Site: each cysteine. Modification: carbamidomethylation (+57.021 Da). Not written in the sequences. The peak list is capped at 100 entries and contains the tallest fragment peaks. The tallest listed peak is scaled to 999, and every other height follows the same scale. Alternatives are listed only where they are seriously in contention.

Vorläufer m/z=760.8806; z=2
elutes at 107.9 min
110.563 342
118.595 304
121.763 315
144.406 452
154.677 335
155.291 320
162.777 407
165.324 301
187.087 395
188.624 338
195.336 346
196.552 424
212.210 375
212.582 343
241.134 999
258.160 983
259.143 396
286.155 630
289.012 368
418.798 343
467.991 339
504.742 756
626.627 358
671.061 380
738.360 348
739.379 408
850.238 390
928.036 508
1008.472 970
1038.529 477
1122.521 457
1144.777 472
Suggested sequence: WVLNPGDGAFYGPK
Match probability: 90%
Mass error: +0.4 ppm
Matched intensity: 29%
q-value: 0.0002
Taxon: Sparus aurata
Precursor neutral mass: 1519.747 Da
Residues the ladder does not order: W1-V2, P5-D7, G8-K14
Fragment ions: 739.379 -> y7; 1008.472 -> y10; 504.742 -> y10²⁺; 1122.521 -> y11; 286.155 -> b2; 258.160 -> a2

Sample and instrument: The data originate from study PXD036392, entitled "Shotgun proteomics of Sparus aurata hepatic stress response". Sample origin: Sparus aurata. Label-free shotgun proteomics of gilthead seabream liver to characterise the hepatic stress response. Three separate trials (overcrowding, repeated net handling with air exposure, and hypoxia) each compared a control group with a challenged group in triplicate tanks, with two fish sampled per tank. The protein sample was treated with trypsin for digestion. The mass spectrometer used for acquisition was Q Exactive.